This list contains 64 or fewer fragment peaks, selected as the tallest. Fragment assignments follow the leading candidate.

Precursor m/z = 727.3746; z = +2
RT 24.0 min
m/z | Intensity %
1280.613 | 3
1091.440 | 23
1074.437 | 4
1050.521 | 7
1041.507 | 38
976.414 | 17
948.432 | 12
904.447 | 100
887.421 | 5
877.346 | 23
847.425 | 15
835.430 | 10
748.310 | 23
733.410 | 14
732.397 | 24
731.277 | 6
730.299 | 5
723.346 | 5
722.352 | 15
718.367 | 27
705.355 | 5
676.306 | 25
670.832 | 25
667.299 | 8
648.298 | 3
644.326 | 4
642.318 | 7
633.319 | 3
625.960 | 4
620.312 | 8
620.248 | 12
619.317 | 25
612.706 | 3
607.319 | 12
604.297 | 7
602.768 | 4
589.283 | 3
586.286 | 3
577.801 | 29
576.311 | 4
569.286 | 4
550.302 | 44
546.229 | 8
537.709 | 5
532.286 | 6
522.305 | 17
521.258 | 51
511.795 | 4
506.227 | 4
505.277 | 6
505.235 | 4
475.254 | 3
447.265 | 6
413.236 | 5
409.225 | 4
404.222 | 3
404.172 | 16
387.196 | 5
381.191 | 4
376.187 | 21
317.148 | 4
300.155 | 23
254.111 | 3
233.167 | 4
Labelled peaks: none
Assignment: no reliable match

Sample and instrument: The sample was taken from Adineta vaga. Conditions of this sample: material: whole animal soluble protein extract. Digestion protease: trypsin. The spectra were recorded on timsTOF Pro.